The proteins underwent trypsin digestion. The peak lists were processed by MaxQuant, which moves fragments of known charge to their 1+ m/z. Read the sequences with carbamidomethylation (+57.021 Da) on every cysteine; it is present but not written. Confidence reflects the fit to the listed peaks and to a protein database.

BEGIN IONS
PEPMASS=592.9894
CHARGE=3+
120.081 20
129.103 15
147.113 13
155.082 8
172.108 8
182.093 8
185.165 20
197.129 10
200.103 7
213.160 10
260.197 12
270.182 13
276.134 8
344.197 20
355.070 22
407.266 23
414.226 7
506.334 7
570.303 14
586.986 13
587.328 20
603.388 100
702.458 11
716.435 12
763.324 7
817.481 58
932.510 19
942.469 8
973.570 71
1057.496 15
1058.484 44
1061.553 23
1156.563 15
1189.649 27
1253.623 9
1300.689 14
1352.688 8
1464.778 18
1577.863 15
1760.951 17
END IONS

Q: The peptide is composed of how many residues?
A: 15 residues long.

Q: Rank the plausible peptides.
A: QALFQKEDDVPVFLK
Chance of being right: 99%
Could also be: none in contention

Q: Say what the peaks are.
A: 147.113: y(1), 260.197: y(2), 407.266: y(3), 506.334: y(4), 603.388: y(5), 702.458: y(6), 817.481: y(7), 932.510: y(8), 1061.553: y(9), 1189.649: y(10), 1464.778: y(12), 1577.863: y(13), 200.103: b(2), 129.103: y(1)-H2O, 1300.689: y(11)-NH3, 182.093: b(2)-H2O, 570.303: b(5)-H2O, 414.226: b(7)-H2O^2, 942.469: b(8)-H2O, 1057.496: b(9)-H2O, 1058.484: b(9)-NH3, 1156.563: b(10)-H2O, 1253.623: b(11)-H2O, 1352.688: b(12)-H2O, 172.108: a(2), 586.986: p-H2O^3, 197.129: internal VP, 276.134: internal FQ, 344.197: internal PVF, 120.081: immonium F

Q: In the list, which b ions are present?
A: b2.